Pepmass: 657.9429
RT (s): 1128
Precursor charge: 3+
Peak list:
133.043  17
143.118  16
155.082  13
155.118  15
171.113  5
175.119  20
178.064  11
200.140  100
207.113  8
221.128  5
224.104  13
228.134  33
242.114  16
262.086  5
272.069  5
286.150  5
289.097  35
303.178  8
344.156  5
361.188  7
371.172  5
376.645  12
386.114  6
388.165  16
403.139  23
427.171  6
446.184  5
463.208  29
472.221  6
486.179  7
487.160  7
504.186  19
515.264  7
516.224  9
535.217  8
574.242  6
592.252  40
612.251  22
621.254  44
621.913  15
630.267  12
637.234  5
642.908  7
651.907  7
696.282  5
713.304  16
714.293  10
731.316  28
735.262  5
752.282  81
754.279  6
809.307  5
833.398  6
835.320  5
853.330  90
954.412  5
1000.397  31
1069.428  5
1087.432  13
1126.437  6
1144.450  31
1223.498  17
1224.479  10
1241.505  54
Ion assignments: {"133.043": "Imm-C(cam)", "155.082": "PG internal", "175.119": "y(1)", "200.140": "a(2)", "224.104": "PGS-H2O internal", "228.134": "b(2)", "242.114": "PGS internal", "262.086": "TC[Carbamidomethyl] internal", "286.150": "y(2)-NH3", "289.097": "C[Carbamidomethyl]Q internal", "303.178": "y(2)", "344.156": "QNT internal", "376.645": "y(5)++", "388.165": "b(3)", "403.139": "C[Carbamidomethyl]QN internal", "427.171": "y(6)++", "446.184": "y(3)-NH3", "463.208": "y(3)", "504.186": "C[Carbamidomethyl]QNT internal", "516.224": "b(4)", "535.217": "y(8)-H2O++", "574.242": "y(4)-H2O", "592.252": "y(4)", "612.251": "b(5)-H2O", "621.254": "y(10)++", "630.267": "b(5)", "713.304": "b(6)-H2O", "714.293": "b(6)-NH3", "731.316": "b(6)", "735.262": "y(5)-NH3", "752.282": "y(5)", "835.320": "y(6)-H2O", "853.330": "y(6)", "954.412": "b(9)-H2O", "1000.397": "y(7)", "1069.428": "y(8)-H2O", "1087.432": "y(8)", "1126.437": "y(9)-H2O", "1144.450": "y(9)", "1223.498": "y(10)-H2O", "1224.479": "y(10)-NH3", "1241.505": "y(10)"}
Putative peptide: [Carbamidomethyl]-GIC[Carbamidomethyl]QNTPGSFTC[Carbamidomethyl]EC[Carbamidomethyl]QR (prob. 70%)
Precursor neutral mass: 1970.807 Da

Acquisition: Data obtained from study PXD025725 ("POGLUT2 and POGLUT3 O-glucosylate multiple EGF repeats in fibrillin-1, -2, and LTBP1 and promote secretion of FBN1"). The biological source of the sample is Homo sapiens. Conditions of this sample: strain: HEK293T; material: recombinant protein purified from conditioned medium; genotype: wild type; protein: FBN1 C-terminal fragment. Cleaved with trypsin. Fragment spectra were generated by HCD and measured on Q Exactive.